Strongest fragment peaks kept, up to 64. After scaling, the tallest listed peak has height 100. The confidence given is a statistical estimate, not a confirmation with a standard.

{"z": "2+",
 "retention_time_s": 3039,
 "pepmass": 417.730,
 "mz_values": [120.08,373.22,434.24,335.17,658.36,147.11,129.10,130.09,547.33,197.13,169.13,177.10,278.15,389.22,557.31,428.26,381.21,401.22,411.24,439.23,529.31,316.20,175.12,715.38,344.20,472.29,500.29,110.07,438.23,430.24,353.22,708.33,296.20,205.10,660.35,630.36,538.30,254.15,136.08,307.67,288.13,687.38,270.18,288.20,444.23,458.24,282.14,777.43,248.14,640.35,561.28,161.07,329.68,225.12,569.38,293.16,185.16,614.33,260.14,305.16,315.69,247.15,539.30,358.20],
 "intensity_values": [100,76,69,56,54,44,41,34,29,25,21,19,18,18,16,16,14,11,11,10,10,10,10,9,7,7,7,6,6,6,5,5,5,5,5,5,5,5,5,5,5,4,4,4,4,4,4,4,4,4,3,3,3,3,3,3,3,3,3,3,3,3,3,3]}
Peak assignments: imm F = 120.08 | y1-H2O = 129.10 | y1-NH3 = 130.09 | y1 = 147.11 | internal T(-h2o)L-CO = 169.13 | a2 = 177.10 | internal T(-h2o)L = 197.13 | b2 = 205.10 | a3 = 260.14 | internal LVG = 270.18 | y2 = 278.15 | b3 = 288.13 | internal T(-h2o)LV = 296.20 | y6^2 = 315.69 | y3 = 335.17 | internal FT(-h2o)L = 344.20 | internal T(-h2o)LVG = 353.22 | a4 = 373.22 | y7^2 = 389.22 | b4 = 401.22 | y4 = 434.24 | a5 = 472.29 | b5 = 500.29 | a6 = 529.31 | b6-H2O = 539.30 | y5 = 547.33 | b6 = 557.31 | y6 = 630.36 | y7 = 777.43
Candidate: GFT(-h2o)LVGMK (prob. 90%)
Chemical formula: C39H63N9O9S
Bonds covered: 7 of 7
Protein: Nucleoside diphosphate kinase, mitochondrial (NME4, O00746)
Measured neutral mass: 833.445 Da

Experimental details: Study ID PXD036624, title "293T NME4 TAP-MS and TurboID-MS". The biological source of the sample is Homo sapiens. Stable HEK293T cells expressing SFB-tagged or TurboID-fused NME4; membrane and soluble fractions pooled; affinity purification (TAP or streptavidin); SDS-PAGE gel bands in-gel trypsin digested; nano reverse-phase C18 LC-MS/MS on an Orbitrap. The sample: strain: HEK293T; material: cells; treatment: bait: NME4. For digestion, trypsin was used. How were the spectra acquired? On Q Exactive HF, using HCD.